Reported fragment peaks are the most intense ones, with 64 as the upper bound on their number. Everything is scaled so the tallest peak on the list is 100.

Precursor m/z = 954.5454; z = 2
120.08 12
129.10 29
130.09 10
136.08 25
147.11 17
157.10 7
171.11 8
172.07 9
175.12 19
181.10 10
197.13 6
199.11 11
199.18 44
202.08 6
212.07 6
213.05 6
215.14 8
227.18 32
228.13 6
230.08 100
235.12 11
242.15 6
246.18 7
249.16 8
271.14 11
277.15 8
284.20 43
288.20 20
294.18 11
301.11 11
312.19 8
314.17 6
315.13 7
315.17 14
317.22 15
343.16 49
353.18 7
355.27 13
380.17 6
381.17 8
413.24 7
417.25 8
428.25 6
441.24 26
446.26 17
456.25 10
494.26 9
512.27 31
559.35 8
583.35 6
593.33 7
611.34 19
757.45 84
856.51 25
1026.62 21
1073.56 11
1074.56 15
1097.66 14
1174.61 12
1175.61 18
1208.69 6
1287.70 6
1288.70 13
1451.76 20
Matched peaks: y(1) +K at 147.11 | y(2) +V at 246.18 | y(3) +A at 317.22 | y(4) +E at 446.26 | y(5) +I at 559.35 | y(7) +PT at 757.45 | y(8) +V at 856.51 | y(10) +GI at 1026.62 | y(11) +A at 1097.66 | b(2) +LI at 227.18 | b(3) +G at 284.20 | y(1)-H2O at 129.10 | y(1)-NH3 at 130.09 | y(4)-H2O at 428.25 | y(12)-NH3 at 1208.69 | a(2) at 199.18 | int. AGI at 242.15 | int. GVN at 271.14 | int. PTI-H2O at 294.18 | int. NGE at 301.11 | int. PTI at 312.19 | int. IEA at 314.17 | int. GEQ at 315.13 | int. IEAV at 413.24 | int. PTIE at 441.24 | int. PTIEA at 512.27 | int. PTIEAV at 611.34
Interpretation: LIGVNGEQAGIVPTIEAVK, 99%
PTMs: none
Calculated mass: 1907.0728 Da
Mass error: +1.8 ppm
Intensity explained: 50%
Source protein: Translation initiation factor IF-3 (infC, Q73KR1)
Taxon: Treponema denticola

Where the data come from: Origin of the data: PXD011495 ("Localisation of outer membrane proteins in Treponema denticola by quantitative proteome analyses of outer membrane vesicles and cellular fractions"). Sample organism: Treponema denticola ATCC 35405. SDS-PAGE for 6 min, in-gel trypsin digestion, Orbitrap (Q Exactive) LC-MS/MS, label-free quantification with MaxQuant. Sample conditions: strain: ATCC 35405. Digestion: trypsin. Fragment spectra were generated by HCD and measured on Q Exactive.